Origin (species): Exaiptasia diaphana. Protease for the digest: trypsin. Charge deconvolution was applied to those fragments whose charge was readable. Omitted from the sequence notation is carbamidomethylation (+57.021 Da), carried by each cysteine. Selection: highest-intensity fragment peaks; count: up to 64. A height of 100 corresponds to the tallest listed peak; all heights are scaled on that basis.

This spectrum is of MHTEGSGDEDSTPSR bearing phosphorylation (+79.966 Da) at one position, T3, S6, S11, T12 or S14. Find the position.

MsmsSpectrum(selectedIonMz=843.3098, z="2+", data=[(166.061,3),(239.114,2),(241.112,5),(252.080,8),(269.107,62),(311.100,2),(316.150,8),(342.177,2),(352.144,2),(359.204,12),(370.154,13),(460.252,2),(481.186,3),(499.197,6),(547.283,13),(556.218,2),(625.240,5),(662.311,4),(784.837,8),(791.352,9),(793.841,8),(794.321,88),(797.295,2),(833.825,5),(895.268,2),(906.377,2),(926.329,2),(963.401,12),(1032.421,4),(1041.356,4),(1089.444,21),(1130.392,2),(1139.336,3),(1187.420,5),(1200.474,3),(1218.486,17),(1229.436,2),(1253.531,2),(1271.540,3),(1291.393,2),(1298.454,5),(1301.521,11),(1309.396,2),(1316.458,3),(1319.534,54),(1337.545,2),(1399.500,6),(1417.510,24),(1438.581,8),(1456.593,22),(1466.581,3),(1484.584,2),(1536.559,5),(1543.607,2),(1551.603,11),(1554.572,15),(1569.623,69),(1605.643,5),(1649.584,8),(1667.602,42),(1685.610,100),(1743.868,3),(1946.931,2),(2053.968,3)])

The modification is placed on S6, which gives MHTEGS[Phospho]GDEDSTPSR. A modification at S6 accounts for b3 at 370.154, b4 at 499.197 and y11 at 1187.420, whereas one at T3 does not. A fit to y5 at 547.283, y7 at 791.352 and y9 at 963.401 is obtained with S6 and not with S11. Ion evidence (y5 at 547.283, y7 at 791.352 and y9 at 963.401) fits S6, not T12.

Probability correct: 0.99
Ions assigned:
prec: 1685.610
prec-98^2: 794.321
b2: 269.107
y13-98: 1319.534
y13: 1417.510
y14-98: 1456.593
y11-98: 1089.444
y12-98: 1218.486
y14: 1554.572
b3: 370.154
y5: 547.283
y9: 963.401
y3: 359.204
y7: 791.352
b4: 499.197
y13-18: 1399.500
a2: 241.112
y11: 1187.420
y14-18: 1536.559
y12-18: 1298.454
b6-98: 625.240
y6: 662.311
b10-98: 1041.356
y10-98: 1032.421
b4-18: 481.186
b10: 1139.336
y12: 1316.458
b3-18: 352.144
y4: 460.252
b12-98: 1229.436
b12-18: 1309.396
y8: 906.377
b9-98: 926.329
b5: 556.218
int HT: 239.114
b8-98: 797.295
y3-17: 342.177
b8: 895.268
y10: 1130.392